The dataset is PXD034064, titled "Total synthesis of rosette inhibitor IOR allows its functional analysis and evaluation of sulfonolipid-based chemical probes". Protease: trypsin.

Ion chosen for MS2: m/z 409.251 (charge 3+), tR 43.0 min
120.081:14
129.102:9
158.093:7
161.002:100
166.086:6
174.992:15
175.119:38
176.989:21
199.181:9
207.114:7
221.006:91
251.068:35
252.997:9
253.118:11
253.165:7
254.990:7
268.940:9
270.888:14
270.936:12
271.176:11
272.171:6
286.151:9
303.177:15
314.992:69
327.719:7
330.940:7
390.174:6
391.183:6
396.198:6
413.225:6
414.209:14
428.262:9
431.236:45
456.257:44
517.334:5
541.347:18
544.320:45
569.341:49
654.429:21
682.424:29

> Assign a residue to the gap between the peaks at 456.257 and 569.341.
The gap comes to 113.084. The residue that fits is leucine or isoleucine (L/I), residue mass 113.084.

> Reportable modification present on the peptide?
None to report.

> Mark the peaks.
b5: 569.341
y3: 431.236
y4: 544.320
b4: 456.257
y1: 175.119
b6: 682.424
a6: 654.429
a5: 541.347
y2: 303.177
y3-NH3: 414.209
a4: 428.262
y2-NH3: 286.151
y1-NH3: 158.093
b2-NH3: 253.165
y3-H2O: 413.225

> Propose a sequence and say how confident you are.
LRGELLLQQR
Estimated confidence: 0.99

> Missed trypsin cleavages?
Missed after R2; count 1.

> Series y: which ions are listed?
y1, y2, y3 and y4.

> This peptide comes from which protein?
Signal recognition particle subunit SRP72 (PTSG_00912, F2TXU8, Salpingoeca rosetta), residues 442 to 451.

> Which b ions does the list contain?
b4, b5 and b6.